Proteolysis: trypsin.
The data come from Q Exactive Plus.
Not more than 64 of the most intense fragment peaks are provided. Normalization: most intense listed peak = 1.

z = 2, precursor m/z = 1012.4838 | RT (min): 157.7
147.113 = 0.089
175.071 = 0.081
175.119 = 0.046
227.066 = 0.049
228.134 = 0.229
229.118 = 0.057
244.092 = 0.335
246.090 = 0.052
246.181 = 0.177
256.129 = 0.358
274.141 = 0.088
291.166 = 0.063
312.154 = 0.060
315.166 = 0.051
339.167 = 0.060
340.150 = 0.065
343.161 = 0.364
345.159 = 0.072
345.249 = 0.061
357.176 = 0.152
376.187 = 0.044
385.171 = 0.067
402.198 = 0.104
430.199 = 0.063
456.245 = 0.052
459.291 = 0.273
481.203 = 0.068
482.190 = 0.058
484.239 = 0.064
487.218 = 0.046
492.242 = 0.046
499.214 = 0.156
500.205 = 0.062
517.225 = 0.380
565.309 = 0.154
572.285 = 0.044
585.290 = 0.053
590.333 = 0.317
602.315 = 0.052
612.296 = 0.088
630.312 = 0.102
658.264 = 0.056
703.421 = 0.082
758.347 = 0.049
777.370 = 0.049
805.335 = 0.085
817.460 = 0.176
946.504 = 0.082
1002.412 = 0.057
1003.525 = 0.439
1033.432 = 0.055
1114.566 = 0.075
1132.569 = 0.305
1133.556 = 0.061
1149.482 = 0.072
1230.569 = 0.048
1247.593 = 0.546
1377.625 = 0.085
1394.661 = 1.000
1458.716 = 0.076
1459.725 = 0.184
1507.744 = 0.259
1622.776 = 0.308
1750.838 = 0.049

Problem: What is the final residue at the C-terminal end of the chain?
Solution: K, that is, lysine.

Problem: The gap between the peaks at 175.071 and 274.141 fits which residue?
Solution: Observed 99.070, residue mass 99.068, matched to valine (V).

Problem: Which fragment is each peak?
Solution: y1 = 147.11; b2 = 175.07; internal VQ = 228.13; internal DI = 229.12; internal QD = 244.09; internal MN = 246.09; y2 = 246.18; b3-H2O = 256.13; b3 = 274.14; internal SVQ = 315.17; internal VQD = 343.16; internal MNV = 345.16; y3 = 345.25; internal QDI = 357.18; internal DIF = 376.19; b4-NH3 = 385.17; b4 = 402.20; internal VQDI = 456.25; y4 = 459.29; b5-H2O = 499.21; b5 = 517.23; y5 = 590.33; a6 = 602.32; b6-H2O = 612.30; b6 = 630.31; y6 = 703.42; b7 = 777.37; y7 = 817.46; y8 = 946.50; y9 = 1003.53; y10-H2O = 1114.57; y10 = 1132.57; y11-NH3 = 1230.57; y11 = 1247.59; y12-NH3 = 1377.63; y12 = 1394.66; y13 = 1507.74; y14 = 1622.78; y15 = 1750.84

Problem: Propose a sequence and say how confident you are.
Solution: SSVQDIFDEGENIMNVVK
Assignment confidence: confident

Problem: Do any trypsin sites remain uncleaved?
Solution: It has none.

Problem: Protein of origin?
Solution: Merozoite surface protein 9, putative (PBANKA_1443300, A0A509B0Y3), residues 224 to 241.

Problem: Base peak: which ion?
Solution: Ion y12 is the peak at m/z 1394.661: the last 12 residues (FDEGENIMNVVK), charge 1+.